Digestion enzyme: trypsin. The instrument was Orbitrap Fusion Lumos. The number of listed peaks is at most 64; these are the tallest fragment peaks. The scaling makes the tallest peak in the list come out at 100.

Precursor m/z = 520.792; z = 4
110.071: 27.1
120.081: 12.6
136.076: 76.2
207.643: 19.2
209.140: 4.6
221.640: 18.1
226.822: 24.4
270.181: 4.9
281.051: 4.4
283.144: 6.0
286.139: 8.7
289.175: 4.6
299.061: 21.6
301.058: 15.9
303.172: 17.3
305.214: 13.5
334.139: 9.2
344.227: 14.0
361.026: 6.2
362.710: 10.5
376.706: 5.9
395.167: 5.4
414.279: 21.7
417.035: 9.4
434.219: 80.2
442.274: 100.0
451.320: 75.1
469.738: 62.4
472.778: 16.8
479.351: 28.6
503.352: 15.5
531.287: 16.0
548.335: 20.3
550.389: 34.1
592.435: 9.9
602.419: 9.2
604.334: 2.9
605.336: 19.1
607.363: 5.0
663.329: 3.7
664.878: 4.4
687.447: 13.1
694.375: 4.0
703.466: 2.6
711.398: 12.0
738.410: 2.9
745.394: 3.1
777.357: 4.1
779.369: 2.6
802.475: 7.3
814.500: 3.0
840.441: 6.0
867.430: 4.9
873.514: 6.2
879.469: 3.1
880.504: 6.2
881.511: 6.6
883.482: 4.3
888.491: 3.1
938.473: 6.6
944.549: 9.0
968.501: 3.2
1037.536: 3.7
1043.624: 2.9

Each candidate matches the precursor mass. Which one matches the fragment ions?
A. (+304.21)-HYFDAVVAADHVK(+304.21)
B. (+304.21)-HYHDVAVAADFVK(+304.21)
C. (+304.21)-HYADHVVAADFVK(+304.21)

A, (+304.21)-HYFDAVVAADHVK(+304.21). Match counts for b and y ions: 22 for A, 7 for B and 7 for C.

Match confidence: 99%
Explained peaks:
- b1, 442.274
- b4 2+, 434.219
- Imm-Y, 136.076
- y1, 451.320
- b5 2+, 469.738
- y2, 550.389
- Imm-H, 110.071
- a1, 414.279
- b2, 605.336
- b1 2+, 221.640
- b2 2+, 303.172
- y6 2+, 472.778
- y3 2+, 344.227
- whole tag, 305.214
- y3, 687.447
- Imm-F, 120.081
- internal FDA, 334.139
- y6, 944.549
- internal DAV, 286.139
- y4, 802.475
- b5, 938.473
- y5, 873.514
- b3 2+, 376.706
- internal AADH, 395.167
- y9 2+, 607.363
- internal AVV, 270.181
- b4, 867.430
- y10 2+, 664.878
- b6, 1037.536
- y7, 1043.624
- y11 2+, 738.410